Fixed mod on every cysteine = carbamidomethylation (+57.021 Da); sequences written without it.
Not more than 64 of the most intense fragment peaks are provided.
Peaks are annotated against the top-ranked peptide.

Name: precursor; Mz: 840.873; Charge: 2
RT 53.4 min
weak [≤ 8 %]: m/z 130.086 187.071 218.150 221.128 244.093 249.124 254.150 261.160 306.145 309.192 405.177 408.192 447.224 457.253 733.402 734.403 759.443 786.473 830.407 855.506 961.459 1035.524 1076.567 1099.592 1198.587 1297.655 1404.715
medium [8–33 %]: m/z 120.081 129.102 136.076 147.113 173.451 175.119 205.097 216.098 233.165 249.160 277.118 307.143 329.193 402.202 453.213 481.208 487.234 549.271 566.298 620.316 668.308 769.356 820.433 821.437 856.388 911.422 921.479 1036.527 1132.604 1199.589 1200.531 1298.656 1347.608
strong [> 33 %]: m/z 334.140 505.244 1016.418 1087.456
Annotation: Imm-F (120.081), y1-H2O (129.102), y1-NH3 (130.086), Imm-Y (136.076), y1 (147.113), internal GE (187.071), b2 (205.097), internal FI-CO (233.165), internal EF-CO (249.124), internal FI (261.160), internal EF (277.118), a3 (306.145), y2 (307.143), b3 (334.140), y3 (408.192), internal GEFI (447.224), a4 (453.213), b4 (481.208), y4-H2O (487.234), y4 (505.244), y5 (668.308), y6 (769.356), y7 (856.388), y8 (1016.418), y9 (1087.456), y10 (1200.531), y11 (1347.608)
Matches:
  FGEFIACSTYPTCK, confident, 99%
Modified residues: only the fixed ones
Theoretical neutral mass: 1679.7324 Da
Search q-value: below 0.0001
Neutral mass: 1679.731 Da

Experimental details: Species listed for the study: Sulfurospirillum multivorans and Sulfurospirillum cavolei NBRC 109482. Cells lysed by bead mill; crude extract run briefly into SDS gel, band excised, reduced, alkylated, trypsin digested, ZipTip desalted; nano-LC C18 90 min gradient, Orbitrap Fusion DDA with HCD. Experimental condition: material: cells; extract: crude extract, short SDS gel cleanup. Proteins were cut into peptides with trypsin. MS/MS on Orbitrap Fusion, fragmentation by HCD.